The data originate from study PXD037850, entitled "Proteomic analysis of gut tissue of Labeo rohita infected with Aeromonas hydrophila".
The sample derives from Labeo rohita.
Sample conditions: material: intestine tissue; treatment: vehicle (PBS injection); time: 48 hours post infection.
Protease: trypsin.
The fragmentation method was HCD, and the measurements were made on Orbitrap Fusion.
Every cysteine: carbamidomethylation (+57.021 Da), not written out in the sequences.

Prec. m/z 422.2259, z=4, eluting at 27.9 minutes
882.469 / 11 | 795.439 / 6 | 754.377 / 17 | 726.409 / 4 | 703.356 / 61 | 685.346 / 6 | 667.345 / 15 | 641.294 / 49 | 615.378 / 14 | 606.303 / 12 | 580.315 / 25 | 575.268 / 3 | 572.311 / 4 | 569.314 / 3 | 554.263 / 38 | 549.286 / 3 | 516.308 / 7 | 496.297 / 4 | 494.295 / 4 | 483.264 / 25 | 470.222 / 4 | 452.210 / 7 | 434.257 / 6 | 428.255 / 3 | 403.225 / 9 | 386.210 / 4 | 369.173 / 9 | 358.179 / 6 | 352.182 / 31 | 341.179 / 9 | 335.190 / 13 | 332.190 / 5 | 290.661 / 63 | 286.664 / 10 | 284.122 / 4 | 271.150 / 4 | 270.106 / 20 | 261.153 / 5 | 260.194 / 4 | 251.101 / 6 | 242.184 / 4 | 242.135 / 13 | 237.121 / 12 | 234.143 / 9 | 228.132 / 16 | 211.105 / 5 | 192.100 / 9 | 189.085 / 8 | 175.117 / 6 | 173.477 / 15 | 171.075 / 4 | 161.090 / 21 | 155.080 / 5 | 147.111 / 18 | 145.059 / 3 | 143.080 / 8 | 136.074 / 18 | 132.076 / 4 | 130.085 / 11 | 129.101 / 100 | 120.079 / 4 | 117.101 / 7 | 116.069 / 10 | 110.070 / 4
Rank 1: TSGGRPADLKPGDVTSK, confident
Modifications: none
Calculated mass: 1684.8744 Da
Error: +0.0 ppm
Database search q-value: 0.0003
Fragment matches:
882.469 / 11 "n/a" | 795.439 / 6 "n/a" | 754.377 / 17 "n/a" | 726.409 / 4 "n/a" | 703.356 / 61 "y7+" | 685.346 / 6 "y7-H2O+" | 667.345 / 15 "b14-H2O++" | 641.294 / 49 "n/a" | 615.378 / 14 "n/a" | 606.303 / 12 "y6+" | 580.315 / 25 "n/a" | 575.268 / 3 "n/a" | 572.311 / 4 "n/a" | 569.314 / 3 "n/a" | 554.263 / 38 "n/a" | 549.286 / 3 "y5+" | 516.308 / 7 "n/a" | 496.297 / 4 "n/a" | 494.295 / 4 "n/a" | 483.264 / 25 "n/a" | 470.222 / 4 "internal-PGDVT" | 452.210 / 7 "n/a" | 434.257 / 6 "y4+" | 428.255 / 3 "n/a" | 403.225 / 9 "n/a" | 386.210 / 4 "n/a" | 369.173 / 9 "internal-PGDV" | 358.179 / 6 "internal-SGGR" | 352.182 / 31 "y7++" | 341.179 / 9 "n/a" | 335.190 / 13 "y3+" | 332.190 / 5 "n/a" | 290.661 / 63 "n/a" | 286.664 / 10 "n/a" | 284.122 / 4 "internal-PAD" | 271.150 / 4 "internal-GGR" | 270.106 / 20 "internal-PGD" | 261.153 / 5 "n/a" | 260.194 / 4 "n/a" | 251.101 / 6 "n/a" | 242.184 / 4 "n/a" | 242.135 / 13 "n/a" | 237.121 / 12 "n/a" | 234.143 / 9 "y2+" | 228.132 / 16 "n/a" | 211.105 / 5 "n/a" | 192.100 / 9 "n/a" | 189.085 / 8 "b2+" | 175.117 / 6 "n/a" | 173.477 / 15 "n/a" | 171.075 / 4 "b2-H2O+" | 161.090 / 21 "a2+" | 155.080 / 5 "n/a" | 147.111 / 18 "y1+" | 145.059 / 3 "n/a" | 143.080 / 8 "n/a" | 136.074 / 18 "n/a" | 132.076 / 4 "n/a" | 130.085 / 11 "y1-NH3+" | 129.101 / 100 "y1-H2O+" | 120.079 / 4 "n/a" | 117.101 / 7 "n/a" | 116.069 / 10 "n/a" | 110.070 / 4 "n/a"